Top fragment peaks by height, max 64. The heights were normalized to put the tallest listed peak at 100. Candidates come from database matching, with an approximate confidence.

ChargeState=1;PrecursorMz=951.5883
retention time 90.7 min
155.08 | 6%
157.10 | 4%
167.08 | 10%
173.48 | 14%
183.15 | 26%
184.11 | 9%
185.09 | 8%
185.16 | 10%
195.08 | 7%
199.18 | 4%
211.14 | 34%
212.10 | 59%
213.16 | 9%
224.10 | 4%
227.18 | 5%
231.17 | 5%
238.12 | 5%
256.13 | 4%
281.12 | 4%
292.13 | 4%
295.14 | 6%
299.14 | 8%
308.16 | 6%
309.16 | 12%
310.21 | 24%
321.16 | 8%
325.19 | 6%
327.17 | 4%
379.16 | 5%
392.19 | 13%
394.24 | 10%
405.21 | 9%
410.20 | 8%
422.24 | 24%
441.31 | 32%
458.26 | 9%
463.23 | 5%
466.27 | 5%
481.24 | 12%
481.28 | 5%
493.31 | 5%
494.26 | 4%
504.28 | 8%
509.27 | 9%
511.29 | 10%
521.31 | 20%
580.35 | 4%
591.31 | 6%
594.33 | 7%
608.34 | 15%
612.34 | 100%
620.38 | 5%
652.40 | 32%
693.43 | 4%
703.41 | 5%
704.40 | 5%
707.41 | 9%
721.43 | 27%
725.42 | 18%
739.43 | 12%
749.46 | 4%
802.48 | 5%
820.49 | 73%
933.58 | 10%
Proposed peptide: VLSPNPLVL, secure
PTMs: none; Chemical formula: C45H78N10O12; Error: +1.0 ppm; Share of listed intensity explained: 43%; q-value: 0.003; From protein: Squalene monooxygenase (SQLE, Q14534); Residues: 511-519; Species: Homo sapiens; Precursor neutral mass: 950.581 Da; Residues the ladder does not order: V1-L2, P4-N5
What each peak is: y2 = 231.17, y4 = 441.31, y6 = 652.40, y7 = 739.43, b2 = 213.16, b5 = 511.29, b6 = 608.34, b7 = 721.43, b8 = 820.49, b5-NH3 = 494.26, b6-NH3 = 591.31, b7-H2O = 703.41, b7-NH3 = 704.40, b8-H2O = 802.48, a2 = 185.16, a6 = 580.35, a7 = 693.43, precursor-H2O = 933.58, SPN-H2O internal = 281.12, SPN internal = 299.14, PNP internal = 309.16, PLV internal = 310.21, NPL internal = 325.19, PNPL internal = 422.24, PNPLV internal = 521.31

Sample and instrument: The biological material was derived from Homo sapiens. Conditions of this sample: run type: fraction series; strain: SK-N-MC expressing HLA-A*02:01; material: cells; health: Ewing sarcoma; treatment: untreated; extract: HLA class I peptides (bb7.2 immunoprecipitation); fraction: 7. A protease was not used on the sample before the peptides were measured. The spectra were recorded on Orbitrap Fusion.